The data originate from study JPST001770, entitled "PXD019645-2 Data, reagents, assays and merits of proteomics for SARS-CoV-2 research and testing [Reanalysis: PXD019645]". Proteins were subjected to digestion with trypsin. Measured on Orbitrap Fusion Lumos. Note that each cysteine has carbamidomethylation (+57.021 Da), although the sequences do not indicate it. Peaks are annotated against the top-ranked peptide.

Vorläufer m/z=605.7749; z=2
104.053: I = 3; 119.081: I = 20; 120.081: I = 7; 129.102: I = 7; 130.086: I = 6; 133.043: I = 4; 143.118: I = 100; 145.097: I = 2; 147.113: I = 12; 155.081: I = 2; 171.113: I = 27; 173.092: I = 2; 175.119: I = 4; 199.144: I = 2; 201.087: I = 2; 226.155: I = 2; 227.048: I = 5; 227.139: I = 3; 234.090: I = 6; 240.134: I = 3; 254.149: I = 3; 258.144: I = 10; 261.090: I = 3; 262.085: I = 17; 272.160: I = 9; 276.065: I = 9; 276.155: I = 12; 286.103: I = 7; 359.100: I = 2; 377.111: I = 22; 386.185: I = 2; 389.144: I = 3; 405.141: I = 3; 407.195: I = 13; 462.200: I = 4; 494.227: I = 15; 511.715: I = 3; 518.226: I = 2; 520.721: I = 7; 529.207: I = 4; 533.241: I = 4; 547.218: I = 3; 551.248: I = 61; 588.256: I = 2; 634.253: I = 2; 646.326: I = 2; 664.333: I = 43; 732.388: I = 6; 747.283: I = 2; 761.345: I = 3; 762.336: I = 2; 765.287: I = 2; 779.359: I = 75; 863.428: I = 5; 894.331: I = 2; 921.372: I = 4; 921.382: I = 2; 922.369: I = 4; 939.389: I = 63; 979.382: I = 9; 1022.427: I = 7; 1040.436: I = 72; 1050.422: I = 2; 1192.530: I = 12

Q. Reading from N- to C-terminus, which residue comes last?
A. It is lysine (K).

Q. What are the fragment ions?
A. a2 at 143.118, y7 at 779.359, y9 at 1040.436, y8 at 939.389, y5 at 551.248, y6 at 664.333, b2 at 171.113, int TCD at 377.111, int TC at 262.085, y4 at 494.227, y3 at 407.195, y2 at 276.155, y1 at 147.113, y2-18 at 258.144, int CD at 276.065, b3 at 272.160, y9^2 at 520.721, y1-18 at 129.102, y9-18 at 1022.427, int TC-28 at 234.090, y1-17 at 130.086, y5-18 at 533.241, imm. C(cam) at 133.043, b5-18 at 529.207, y8-17 at 922.369, y7-18 at 761.345, b3-18 at 254.149, int GSME at 405.141, b5 at 547.218, imm. M at 104.053, int ME at 261.090, y9-18^2 at 511.715, int TCD-18 at 359.100, y8-18 at 921.382, y7-17 at 762.336, y6-18 at 646.326

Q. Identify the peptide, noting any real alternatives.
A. GITCDIGSMEK 0.99

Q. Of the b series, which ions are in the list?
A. b2, b3 and b5.

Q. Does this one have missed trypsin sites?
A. No missed sites.